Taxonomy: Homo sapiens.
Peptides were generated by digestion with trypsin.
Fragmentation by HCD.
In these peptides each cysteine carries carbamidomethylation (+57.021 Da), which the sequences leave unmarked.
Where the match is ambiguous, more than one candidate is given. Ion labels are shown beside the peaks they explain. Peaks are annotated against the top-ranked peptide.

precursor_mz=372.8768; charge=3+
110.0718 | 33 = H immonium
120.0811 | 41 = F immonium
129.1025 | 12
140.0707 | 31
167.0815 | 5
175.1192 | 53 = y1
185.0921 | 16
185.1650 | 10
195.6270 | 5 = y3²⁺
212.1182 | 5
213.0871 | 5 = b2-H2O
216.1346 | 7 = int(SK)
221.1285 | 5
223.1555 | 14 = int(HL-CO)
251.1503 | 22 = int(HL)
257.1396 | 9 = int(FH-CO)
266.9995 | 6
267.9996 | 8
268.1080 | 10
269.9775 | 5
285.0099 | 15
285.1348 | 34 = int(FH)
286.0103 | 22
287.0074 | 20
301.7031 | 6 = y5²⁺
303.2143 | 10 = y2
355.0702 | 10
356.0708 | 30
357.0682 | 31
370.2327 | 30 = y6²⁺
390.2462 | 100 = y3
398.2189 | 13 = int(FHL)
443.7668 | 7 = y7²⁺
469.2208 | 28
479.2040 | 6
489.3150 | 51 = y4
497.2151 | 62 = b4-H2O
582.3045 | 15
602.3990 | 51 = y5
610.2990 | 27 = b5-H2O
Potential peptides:
  ETFHLVSKR: 99%
Elemental formula: C50H81N15O14 | Calculated mass: 1115.6087 Da | Explained intensity: 67% | Bond coverage: 7 of 8 | Source protein: AP-3 complex subunit sigma-1 (AP3S1, Q92572) | Location: 34-42 | Species: Homo sapiens | Observed mass: 1115.609 Da | Order not fixed by the main ion series: E1-T2